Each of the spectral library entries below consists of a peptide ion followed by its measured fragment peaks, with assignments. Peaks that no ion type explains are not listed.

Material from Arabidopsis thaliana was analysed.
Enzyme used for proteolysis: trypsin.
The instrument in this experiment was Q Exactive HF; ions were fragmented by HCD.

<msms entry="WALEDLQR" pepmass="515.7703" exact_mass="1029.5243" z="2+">
<moz>102.056 159.091 175.120 230.129 258.124 416.266 531.289 642.316 660.330 773.416 844.453</moz>
<relInt>9 69 17 43 41 22 28 9 51 100 68</relInt>
<ion>"E immonium" "W immonium" "y1+" "a2+" "b2+" "y3+" "y4+" "y5-H2O+" "y5+" "y6+" "y7+"</ion>
</msms>
Reliability: confident, 99%

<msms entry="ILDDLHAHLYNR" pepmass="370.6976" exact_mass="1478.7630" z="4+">
<moz>110.072 136.076 175.119 181.108 199.181 201.125 209.103 229.119 251.149 289.159 344.147 351.687 387.205 452.225 455.734 481.206 512.279 565.308 569.792 627.307 702.368 773.408 910.462</moz>
<relInt>100 30 15 10 71 18 32 9 29 13 10 9 14 62 58 17 32 48 33 88 70 63 9</relInt>
<ion>"H immonium" "Y immonium" "y1+" "HA-CO internal" "a2+" "LD-CO internal" "HA internal" "LD internal" "LH internal" "y2+" "LDD internal" "y5++" "y6++" "y3+" "y7++" "DDLH internal" "y8++" "y4+" "y9++" "y10++" "y5+" "y6+" "y7+"</ion>
</msms>
Reliability: confident, 99%

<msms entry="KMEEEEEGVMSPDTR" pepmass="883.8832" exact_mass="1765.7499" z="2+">
<moz>260.143 276.166 391.191 488.244 575.275 706.323 862.405 1378.586 1491.582 1507.620</moz>
<relInt>9 100 8 9 13 17 14 9 15 15</relInt>
<ion>"b2+" "y2+" "y3+" "y4+" "y5+" "y6+" "y8+" "y12+" "b13+" "y13+"</ion>
</msms>
Reliability: confident, 99%

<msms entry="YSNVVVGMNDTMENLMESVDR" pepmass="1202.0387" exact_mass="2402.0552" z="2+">
<moz>136.076 175.119 186.124 202.083 214.119 290.146 301.151 313.187 347.133 365.144 400.221 436.220 446.204 464.213 476.247 535.286 545.271 546.258 563.282 605.291 645.327 662.350 736.337 963.450 1092.490 1324.587 1439.626 1553.639 1741.722 1840.803 1939.840</moz>
<relInt>22 27 16 11 16 15 36 19 19 60 35 66 13 100 33 26 20 31 74 22 14 29 20 16 15 16 15 30 78 45 13</relInt>
<ion>"Y immonium" "y1+" "NV-CO internal" "SN internal" "NV internal" "y2+" "SNV internal" "NVV internal" "b3-H2O+" "b3+" "SNVV internal" "a4+" "b4-H2O+" "b4+" "y4+" "a5+" "b5-H2O+" "b5-NH3+" "b5+" "y5+" "b6-NH3+" "b6+" "y6+" "y8+" "y9+" "y11+" "y12+" "y13+" "y15+" "y16+" "y17+"</ion>
</msms>
Reliability: confident, 99%